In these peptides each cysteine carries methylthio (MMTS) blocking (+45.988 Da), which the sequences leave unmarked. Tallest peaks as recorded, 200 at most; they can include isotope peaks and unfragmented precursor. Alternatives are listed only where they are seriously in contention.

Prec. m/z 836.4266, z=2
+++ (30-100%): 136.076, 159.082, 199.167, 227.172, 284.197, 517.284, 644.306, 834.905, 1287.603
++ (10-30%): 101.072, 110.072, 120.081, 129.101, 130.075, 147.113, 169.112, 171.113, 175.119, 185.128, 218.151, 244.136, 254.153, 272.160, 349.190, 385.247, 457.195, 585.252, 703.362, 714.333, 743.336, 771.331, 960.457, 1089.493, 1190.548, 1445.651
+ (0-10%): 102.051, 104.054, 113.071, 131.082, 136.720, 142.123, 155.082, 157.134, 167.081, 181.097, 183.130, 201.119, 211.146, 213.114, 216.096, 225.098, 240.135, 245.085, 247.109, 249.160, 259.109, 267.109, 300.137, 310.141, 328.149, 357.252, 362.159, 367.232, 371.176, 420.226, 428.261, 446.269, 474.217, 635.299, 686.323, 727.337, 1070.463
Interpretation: LLGTPTEEQWPAMAK (99%)
PTMs: none | Chemical formula: C75H118N18O23S | Precursor error: +2.9 ppm | Intensity explained: 58% | Backbone bonds with an ion: 12 of 14 | From protein: Cell division protein kinase 5 (CDK5, A0A8V1A7M2) | Protein positions: 218-232 | Precursor neutral mass: 1670.839 Da | Order taken from the database: E8-Q9
Labelled peaks: 147.113 (y1), 218.151 (y2), 349.190 (y3), 420.226 (y4), 517.284 (y5), 703.362 (y6), 960.457 (y8), 1089.493 (y9), 1190.548 (y10), 1287.603 (y11), 644.306 (y11^2), 1445.651 (y13), 227.172 (b2), 284.197 (b3), 385.247 (b4), 129.101 (y1-H2O), 686.323 (y6-NH3), 635.299 (y11-H2O^2), 714.333 (y13-H2O^2), 367.232 (b4-H2O), 357.252 (a4), 171.113 (internal LG), 272.160 (internal LGT), 300.137 (internal PAM), 310.141 (internal PTE-H2O), 328.149 (internal PTE), 371.176 (internal PAMA), 457.195 (internal PTEE), 585.252 (internal PTEEQ), 771.331 (internal PTEEQW), 101.072 (immonium Q), 104.054 (immonium M)

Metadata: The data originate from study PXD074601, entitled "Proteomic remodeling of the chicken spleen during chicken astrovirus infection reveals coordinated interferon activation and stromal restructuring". This sample is of Gallus gallus origin. Recorded for this sample: strain: specific-pathogen-free White Leghorn; material: spleen; time: 4 days post-infection. The protease here was trypsin. Instrument for these spectra: Q Exactive.